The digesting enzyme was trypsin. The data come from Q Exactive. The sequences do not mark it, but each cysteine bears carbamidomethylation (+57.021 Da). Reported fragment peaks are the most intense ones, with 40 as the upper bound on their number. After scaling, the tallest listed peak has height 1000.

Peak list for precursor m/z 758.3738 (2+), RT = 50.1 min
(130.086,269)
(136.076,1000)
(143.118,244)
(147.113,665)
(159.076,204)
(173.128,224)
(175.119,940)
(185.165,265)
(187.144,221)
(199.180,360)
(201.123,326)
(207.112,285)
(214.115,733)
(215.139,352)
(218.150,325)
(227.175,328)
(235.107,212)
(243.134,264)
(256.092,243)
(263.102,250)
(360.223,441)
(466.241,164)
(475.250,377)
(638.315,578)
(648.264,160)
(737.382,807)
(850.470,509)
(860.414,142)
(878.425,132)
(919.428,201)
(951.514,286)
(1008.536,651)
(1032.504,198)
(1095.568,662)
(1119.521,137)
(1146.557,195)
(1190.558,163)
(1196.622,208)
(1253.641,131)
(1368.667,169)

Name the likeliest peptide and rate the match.
FDGTSGTIVYDAAAK (confidence 99%)

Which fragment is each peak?
- 136.08: imm. Y
- 737.38: y7
- 147.11: y1
- 1095.57: y11
- 1008.54: y10
- 638.32: y6
- 850.47: y8
- 360.22: y4
- 475.25: y5
- 215.14: int(TI)
- 201.12: y2-NH3
- 218.15: y2
- 951.51: y9
- 130.09: y1-NH3
- 263.10: b2
- 187.14: int(TI-CO)
- 235.11: a2
- 1196.62: y12
- 159.08: int(GT)
- 1368.67: y14
- 648.26: b7-H2O
- 860.41: b9-H2O
- 878.43: b9
- 1253.64: y13

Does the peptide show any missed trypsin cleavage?
Count: 0.

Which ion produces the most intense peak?
Ion imm. Y is the peak at m/z 136.076: the immonium ion of tyrosine.

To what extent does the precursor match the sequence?
From the calculated m/z, 758.3699, an error of +5.1 ppm follows.

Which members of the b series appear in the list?
b2 and b9.